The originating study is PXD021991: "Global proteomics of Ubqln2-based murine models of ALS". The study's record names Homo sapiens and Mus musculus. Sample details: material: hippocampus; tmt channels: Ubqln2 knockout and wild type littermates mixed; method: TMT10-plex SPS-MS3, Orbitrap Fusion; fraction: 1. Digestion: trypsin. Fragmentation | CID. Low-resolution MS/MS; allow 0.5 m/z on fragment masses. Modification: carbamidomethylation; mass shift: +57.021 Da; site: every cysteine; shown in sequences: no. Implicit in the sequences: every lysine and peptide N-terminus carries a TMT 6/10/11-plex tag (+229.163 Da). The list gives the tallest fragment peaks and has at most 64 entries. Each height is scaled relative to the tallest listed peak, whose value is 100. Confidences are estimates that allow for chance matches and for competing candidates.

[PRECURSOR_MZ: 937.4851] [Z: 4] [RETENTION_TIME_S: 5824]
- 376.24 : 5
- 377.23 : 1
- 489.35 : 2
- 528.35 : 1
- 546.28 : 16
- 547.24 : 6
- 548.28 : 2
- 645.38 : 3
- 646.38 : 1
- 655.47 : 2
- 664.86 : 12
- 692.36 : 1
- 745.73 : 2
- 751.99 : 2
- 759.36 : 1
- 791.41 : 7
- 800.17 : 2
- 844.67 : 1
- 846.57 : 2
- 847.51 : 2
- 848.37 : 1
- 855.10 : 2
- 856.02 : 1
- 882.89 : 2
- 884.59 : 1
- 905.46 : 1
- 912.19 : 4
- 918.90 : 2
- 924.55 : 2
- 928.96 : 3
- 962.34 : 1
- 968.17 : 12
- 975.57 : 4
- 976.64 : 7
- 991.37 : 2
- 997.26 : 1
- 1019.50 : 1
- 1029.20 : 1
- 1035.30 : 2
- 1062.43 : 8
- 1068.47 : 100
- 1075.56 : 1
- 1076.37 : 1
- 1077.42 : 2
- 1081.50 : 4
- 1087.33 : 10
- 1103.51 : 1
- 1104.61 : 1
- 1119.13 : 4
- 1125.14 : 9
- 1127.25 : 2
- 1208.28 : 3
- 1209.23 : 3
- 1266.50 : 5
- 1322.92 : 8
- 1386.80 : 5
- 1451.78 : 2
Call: FEGEPATHTQ[Deamidated]PGVQLQSNTYDLQESNVGLK [0.45]; else FEGEPATHTQPGVQLQSNTYDLQESNVGLK via the M+1 peak [0.05]
Either deamidation, or the instrument picked a heavier isotope.
Neutral mass: 3745.911 Da
Marked peaks (best match): 376.24 [y(1)]; 489.35 [y(2)]; 546.28 [y(3)]; 547.24 [y(3) isotope]; 645.38 [y(4)]; 646.38 [y(4) isotope]; 664.86 [b(10) 2+]; 791.41 [b(13) 2+]; 846.57 [y(6)]; 912.19 [b(15) 2+]; 975.57 [y(7)]; 1062.43 [y(27) 3+]; 1068.47 [b(18)-NH3 2+]; 1386.80 [b(23) 2+]